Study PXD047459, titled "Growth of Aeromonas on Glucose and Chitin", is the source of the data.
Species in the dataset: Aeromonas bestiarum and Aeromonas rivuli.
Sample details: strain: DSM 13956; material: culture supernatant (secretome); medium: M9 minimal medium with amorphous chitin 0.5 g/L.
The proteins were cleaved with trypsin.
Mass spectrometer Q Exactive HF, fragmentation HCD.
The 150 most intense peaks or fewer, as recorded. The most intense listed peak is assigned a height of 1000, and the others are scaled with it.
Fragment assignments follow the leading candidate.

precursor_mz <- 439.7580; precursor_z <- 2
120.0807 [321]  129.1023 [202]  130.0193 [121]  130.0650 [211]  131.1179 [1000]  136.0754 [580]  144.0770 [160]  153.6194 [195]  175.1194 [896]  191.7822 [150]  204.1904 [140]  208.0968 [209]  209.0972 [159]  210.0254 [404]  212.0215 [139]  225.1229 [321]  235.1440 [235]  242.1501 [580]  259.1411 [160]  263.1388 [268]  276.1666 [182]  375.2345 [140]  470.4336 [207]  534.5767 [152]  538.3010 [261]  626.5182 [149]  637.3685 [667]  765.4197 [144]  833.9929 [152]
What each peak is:
136.0754  imm. Y
175.1194  y1
225.1229  b2-NH3
235.1440  int VY-CO
242.1501  b2
259.1411  y2-NH3
263.1388  int VY
276.1666  y2
375.2345  y3
538.3010  y4
637.3685  y5
765.4197  y6
Best hit: IQVYVTR
Reliability: 0.99
Modifications: none
Elemental formula: C40H67N11O11
Backbone bonds with an ion: 6 of 6
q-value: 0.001
Observed mass: 877.501 Da
Order taken from the database: none